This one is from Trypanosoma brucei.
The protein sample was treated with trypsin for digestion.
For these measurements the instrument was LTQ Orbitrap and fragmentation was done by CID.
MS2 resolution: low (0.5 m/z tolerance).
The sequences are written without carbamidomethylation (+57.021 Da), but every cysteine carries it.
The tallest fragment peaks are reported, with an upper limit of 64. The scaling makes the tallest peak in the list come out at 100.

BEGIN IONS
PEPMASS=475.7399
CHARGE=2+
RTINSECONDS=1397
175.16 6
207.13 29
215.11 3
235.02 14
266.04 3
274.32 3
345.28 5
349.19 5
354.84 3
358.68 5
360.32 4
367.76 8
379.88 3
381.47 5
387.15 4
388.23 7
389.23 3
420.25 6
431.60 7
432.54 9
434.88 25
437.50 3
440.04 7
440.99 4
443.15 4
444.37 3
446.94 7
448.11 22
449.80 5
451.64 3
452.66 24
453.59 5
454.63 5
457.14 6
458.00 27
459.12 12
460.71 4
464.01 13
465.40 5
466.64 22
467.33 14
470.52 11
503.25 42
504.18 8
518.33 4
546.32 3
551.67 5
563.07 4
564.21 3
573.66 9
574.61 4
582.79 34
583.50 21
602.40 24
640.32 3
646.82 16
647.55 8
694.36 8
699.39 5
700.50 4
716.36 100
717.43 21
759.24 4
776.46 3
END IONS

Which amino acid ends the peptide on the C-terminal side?
R, that is, arginine.

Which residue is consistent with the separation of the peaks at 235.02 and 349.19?
Measured gap 114.17 versus residue mass 114.04: a match to asparagine (N).

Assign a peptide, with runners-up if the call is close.
- SFNVDNVR (high)

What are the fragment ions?
y1: 175.16
a2: 207.13
b2: 235.02
y2: 274.32
b3: 349.19
y3: 388.23
a4: 420.25
y7 2+: 432.54
b4: 448.11
parent-H2O 2+: 466.64
y4: 503.25
y4 isotope: 504.18
y5: 602.40
y6: 716.36
y6 isotope: 717.43
b7-NH3: 759.24
b7: 776.46

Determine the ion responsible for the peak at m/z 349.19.
The signal at m/z 349.19 corresponds to b3, namely the first 3 residues (SFN), charge 1+.

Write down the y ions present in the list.
y1, y2, y3, y4, y5, y6 and y7.